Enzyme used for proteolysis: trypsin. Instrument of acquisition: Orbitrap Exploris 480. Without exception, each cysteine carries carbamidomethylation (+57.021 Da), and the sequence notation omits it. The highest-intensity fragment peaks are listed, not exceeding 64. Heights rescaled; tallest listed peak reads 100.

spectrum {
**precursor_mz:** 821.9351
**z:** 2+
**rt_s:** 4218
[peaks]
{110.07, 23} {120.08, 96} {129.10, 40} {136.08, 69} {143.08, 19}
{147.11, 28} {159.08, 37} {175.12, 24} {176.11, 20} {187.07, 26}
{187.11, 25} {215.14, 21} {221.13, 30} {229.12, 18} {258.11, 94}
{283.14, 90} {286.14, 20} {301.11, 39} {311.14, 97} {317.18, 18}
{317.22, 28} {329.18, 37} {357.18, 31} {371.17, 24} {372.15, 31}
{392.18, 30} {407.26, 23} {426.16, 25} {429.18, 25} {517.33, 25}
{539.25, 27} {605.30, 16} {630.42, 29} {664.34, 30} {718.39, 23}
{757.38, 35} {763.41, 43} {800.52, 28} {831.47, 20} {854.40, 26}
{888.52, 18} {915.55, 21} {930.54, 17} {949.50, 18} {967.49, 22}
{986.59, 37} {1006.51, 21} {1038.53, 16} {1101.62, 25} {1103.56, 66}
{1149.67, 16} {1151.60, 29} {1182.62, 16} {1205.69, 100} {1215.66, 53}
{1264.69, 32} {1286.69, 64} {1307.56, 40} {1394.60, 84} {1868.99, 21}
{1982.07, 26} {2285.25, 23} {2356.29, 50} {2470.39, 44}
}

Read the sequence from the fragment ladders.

The 2+ precursor ion, m/z 821.9351, has neutral mass 1641.856 Da.

Take water plus a proton (19.018) as the start and read the y series from the C-terminus:
y1 147.11: +128.09 = K
y3 317.22: +170.11 = possibly A + V, or G + L/I
y5 517.33: +200.11 = possibly L/I + S, or T + V
y6 630.42: +113.09 = L/I
y8 800.52: +170.10 = possibly A + V, or G + L/I
y9 915.55: +115.03 = D
y10 986.59: +71.04 = A
y11 1101.62: +115.03 = D
y12 1215.66: +114.04 = N
y13 1286.69: +71.03 = A
Last y -> MH+ (whole peptide): 356.17 = a gap, left open

b ions: N-terminus first, starting mass one proton (1.007):
b2 143.08: +142.07 = tentatively A + A
b3 258.11: +115.03 = D
b4 357.18: +99.07 = V

Sequence with mass gaps: <gap 142.07>DVANDAD<gap 170.10>L<gap 200.11><gap 170.11>K. L is written for L/I.

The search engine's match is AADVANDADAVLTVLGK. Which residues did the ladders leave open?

142.07: AA, 142.074 by calculation
170.10: AV, 170.106 by calculation
200.11: TV, 200.116 by calculation
170.11: LG, 170.106 by calculation
Whole peptide: calculated 1641.857 Da, measured 1641.856.

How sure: 99%
Fragment annotation: y1-H2O at 129.10, b2 at 143.08, y1 at 147.11, y2-NH3 at 187.11, b3 at 258.11, internal ADV at 286.14, internal AND at 301.11, y3 at 317.22, a4 at 329.18, b4 at 357.18, internal ANDA at 372.15, y5 at 517.33, y6 at 630.42, y8 at 800.52, y9 at 915.55, y10 at 986.59, y11 at 1101.62, y12 at 1215.66, y13 at 1286.69